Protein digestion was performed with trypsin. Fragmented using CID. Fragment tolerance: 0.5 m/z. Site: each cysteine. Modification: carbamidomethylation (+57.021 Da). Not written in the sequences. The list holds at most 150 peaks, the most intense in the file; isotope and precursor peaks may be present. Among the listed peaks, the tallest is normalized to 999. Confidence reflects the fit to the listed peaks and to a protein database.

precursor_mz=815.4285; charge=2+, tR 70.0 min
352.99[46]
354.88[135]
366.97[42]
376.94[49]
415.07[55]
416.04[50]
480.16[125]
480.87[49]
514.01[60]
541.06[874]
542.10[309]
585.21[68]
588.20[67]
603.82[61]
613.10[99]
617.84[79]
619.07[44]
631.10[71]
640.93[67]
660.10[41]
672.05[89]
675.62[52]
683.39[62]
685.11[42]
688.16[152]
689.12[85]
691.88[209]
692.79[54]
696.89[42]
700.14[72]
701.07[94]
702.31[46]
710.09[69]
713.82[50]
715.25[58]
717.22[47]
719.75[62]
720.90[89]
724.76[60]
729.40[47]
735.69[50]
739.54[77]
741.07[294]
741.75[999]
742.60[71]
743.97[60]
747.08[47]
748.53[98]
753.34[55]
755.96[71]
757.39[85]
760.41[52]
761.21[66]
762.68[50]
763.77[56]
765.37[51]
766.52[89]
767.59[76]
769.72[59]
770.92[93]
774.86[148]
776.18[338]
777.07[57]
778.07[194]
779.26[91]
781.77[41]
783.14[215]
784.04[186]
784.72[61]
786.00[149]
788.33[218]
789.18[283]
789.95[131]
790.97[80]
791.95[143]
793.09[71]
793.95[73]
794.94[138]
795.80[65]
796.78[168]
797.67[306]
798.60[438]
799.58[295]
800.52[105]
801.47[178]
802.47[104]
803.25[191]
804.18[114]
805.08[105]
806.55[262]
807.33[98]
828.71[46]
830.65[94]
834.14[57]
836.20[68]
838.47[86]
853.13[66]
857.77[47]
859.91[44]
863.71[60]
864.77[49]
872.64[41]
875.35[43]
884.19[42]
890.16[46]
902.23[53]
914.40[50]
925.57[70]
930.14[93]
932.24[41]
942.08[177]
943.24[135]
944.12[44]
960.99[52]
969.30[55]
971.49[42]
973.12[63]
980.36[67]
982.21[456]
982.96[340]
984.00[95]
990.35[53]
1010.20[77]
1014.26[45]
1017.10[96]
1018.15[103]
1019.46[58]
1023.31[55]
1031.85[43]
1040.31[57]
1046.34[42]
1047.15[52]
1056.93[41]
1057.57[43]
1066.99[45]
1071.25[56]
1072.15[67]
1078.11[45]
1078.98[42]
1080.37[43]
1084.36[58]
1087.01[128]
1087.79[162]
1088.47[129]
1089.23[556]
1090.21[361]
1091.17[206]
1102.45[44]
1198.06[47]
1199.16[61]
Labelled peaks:
541.06 y5
688.16 y6
930.14 y8
514.01 b5
613.10 b6
700.14 b7
942.08 b9
1089.23 b10
542.10 y5 13C
689.12 y6 13C
943.24 b9 13C
1090.21 b10 13C
First choice: DVIEGVSEIFPPTAR
Reliability: 0.90
PTMs: none
Molecular formula: C73H116N18O24
Calculated mass: 1628.8410 Da
Precursor error: +0.9 ppm
Matched intensity: 18%
Bonds covered: 5 of 14
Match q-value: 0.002
Precursor neutral mass: 1628.842 Da